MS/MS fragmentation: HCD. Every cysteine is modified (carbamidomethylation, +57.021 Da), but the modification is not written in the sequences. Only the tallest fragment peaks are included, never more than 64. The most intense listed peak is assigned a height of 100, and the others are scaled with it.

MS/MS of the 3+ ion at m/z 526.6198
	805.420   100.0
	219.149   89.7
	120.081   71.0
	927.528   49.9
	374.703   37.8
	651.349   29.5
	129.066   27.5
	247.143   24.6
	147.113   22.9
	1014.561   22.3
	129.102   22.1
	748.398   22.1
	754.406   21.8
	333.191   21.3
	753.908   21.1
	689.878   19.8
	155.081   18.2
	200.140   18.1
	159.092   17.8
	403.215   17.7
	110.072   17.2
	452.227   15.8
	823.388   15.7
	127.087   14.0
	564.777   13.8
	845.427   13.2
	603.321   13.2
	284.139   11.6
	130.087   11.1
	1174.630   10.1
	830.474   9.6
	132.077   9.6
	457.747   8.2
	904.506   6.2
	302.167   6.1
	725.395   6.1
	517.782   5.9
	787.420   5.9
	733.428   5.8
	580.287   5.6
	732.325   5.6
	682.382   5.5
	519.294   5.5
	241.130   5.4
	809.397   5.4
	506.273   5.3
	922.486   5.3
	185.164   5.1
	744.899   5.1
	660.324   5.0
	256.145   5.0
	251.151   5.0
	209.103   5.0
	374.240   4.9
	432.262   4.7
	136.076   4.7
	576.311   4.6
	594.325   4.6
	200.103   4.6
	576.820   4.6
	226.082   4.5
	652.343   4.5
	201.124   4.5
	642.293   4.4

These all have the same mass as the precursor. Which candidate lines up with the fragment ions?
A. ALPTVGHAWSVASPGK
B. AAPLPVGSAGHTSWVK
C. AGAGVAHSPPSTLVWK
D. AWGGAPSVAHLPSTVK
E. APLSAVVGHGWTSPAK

Answer: C, AGAGVAHSPPSTLVWK.

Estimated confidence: almost certain, 99%
Ion assignments: 147.113: y(1) | 333.191: y(2) | 432.262: y(3) | 733.428: y(6) | 830.474: y(7) | 927.528: y(8) | 1014.561: y(9) | 576.311: y(10)++ | 689.878: y(13)++ | 725.395: y(14)++ | 753.908: y(15)++ | 129.066: b(2) | 200.103: b(3) | 845.427: b(10) | 129.102: y(1)-H2O | 130.087: y(1)-NH3 | 603.321: y(11)-NH3++ | 744.899: y(15)-H2O++ | 110.072: H immonium | 159.092: W immonium | 754.406: y(15)++ isotope